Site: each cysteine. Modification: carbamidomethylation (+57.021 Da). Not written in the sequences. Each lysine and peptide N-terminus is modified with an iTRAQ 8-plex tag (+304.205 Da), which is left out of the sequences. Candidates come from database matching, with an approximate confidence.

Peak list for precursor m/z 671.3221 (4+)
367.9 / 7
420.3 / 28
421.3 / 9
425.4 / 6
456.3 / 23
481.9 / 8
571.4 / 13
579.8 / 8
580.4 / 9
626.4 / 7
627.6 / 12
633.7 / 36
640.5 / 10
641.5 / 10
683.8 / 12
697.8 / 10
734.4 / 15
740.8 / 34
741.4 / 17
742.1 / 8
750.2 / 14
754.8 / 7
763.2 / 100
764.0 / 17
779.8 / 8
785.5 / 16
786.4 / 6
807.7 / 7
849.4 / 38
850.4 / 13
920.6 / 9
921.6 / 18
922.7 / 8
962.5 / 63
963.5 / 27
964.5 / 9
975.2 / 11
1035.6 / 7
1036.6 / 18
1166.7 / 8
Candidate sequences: unassigned

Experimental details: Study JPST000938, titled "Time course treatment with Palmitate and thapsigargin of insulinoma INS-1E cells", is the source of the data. The sample was obtained from Rattus rattus. The proteins were cleaved with trypsin. For these measurements the instrument was LTQ Orbitrap Velos and fragmentation was done by CID. The fragment scans are low resolution (about ±0.5 m/z).